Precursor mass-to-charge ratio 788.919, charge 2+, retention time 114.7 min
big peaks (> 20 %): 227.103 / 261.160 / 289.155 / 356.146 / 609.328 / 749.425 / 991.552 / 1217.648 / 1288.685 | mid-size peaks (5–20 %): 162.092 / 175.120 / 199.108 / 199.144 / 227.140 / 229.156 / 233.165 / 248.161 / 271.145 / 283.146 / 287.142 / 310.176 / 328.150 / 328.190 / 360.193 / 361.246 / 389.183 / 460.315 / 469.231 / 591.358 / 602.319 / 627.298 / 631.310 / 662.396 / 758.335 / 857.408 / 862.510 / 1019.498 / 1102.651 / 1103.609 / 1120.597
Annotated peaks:
* 248.16 = y2
* 361.25 = y3
* 460.32 = y4
* 591.36 = y5
* 662.40 = y6
* 749.43 = y7
* 862.51 = y8
* 991.55 = y9
* 1120.60 = y10
* 1217.65 = y11
* 609.33 = y11²⁺
* 1288.69 = y12
* 289.16 = b2
* 360.19 = b3
* 271.15 = b2-H2O
* 261.16 = a2
* 199.11 = internal-PE-CO
* 227.10 = internal-PE
* 356.15 = internal-PEE
* 469.23 = internal-PEEI
* 627.30 = internal-PEEISA
Top candidate: (ac)-VFAPEEISAMVLTK - leaning, 80% / other - doubtful, 20%

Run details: Derived from Bombyx mori. Sample conditions: material: whole animal; time: pupa, day 3 post-pupation; stage: pupa. Enzyme: trypsin. Mass spectrometer Orbitrap Exploris 480, fragmentation HCD.